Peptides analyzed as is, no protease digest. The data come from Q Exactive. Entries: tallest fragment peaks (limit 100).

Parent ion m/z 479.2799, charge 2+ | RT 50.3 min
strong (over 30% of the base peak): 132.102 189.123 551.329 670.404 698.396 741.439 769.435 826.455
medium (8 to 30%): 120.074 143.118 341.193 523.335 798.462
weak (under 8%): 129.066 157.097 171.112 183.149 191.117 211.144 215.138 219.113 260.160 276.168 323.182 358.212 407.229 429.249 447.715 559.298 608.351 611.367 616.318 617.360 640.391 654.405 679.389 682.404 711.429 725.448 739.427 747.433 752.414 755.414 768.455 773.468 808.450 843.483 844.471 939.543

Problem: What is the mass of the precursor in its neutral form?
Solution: Computed: 956.545 Da. Method: (m/z − 1.00728) × 2.

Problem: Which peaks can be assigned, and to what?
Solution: int. AG = 129.066, y1+ = 132.102, a2+ = 157.097, y2-H2O+ = 171.112, int. PL-CO = 183.149, y2+ = 189.123, int. FA-CO = 191.117, int. PL = 211.144, int. FA = 219.113, y3+ = 260.160, b5++ = 276.168, b3-H2O+ = 323.182, b3+ = 341.193, int. PLF = 358.212, y4+ = 407.229, int. PLFA = 429.249, a5+ = 523.335, b5+ = 551.329, int. PRPLF = 611.367, y6+ = 617.360, a6+ = 670.404, int. PRPLFA = 682.404, b6+ = 698.396, a7+ = 741.439, b7-NH3+ = 752.414, b7+ = 769.435, y7+ = 773.468, a8+ = 798.462, b8-H2O+ = 808.450, b8+ = 826.455

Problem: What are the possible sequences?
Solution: SPRPLFAGL (firm, 99%)